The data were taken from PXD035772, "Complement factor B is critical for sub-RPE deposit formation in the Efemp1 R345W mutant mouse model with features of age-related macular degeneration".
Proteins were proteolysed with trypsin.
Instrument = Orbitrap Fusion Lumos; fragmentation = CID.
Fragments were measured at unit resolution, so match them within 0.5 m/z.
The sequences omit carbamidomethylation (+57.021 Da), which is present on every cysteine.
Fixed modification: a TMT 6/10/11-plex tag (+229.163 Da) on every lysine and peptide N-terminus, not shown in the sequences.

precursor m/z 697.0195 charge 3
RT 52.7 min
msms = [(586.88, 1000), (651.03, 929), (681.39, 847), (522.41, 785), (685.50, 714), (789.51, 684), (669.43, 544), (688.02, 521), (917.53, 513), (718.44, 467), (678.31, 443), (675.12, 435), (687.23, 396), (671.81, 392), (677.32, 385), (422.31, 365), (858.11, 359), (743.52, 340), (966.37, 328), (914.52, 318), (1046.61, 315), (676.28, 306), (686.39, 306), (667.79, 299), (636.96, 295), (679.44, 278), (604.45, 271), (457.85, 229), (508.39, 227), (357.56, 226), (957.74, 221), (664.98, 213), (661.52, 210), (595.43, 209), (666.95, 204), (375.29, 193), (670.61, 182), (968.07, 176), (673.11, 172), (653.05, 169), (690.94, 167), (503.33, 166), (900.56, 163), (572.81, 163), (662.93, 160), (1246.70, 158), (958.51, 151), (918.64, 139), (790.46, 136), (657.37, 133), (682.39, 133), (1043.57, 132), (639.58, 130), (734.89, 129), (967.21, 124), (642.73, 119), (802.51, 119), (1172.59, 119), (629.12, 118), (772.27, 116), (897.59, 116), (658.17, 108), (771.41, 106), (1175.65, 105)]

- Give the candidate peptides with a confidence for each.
  RQAEEAEEQANTQLSR
Confidence: 99%

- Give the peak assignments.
  375.29: y3
503.33: y4
604.45: y5
718.44: y6
789.51: y7
917.53: y8
1046.61: y9
1175.65: y10
1246.70: y11
422.31: b5^2
457.85: b6^2
1043.57: b7
522.41: b7^2
1172.59: b8
586.88: b8^2
651.03: b9^2
743.52: b11^2
858.11: b13^2
771.41: y7-H2O
914.52: b6 or b14^2
790.46: y7+i
918.64: y8+i

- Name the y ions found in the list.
  y3, y4, y5, y6, y7, y8, y9, y10 and y11.

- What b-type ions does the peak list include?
  b5, b6, b7, b8, b9, b11 and b13.

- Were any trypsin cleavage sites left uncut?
  1 found, after R1.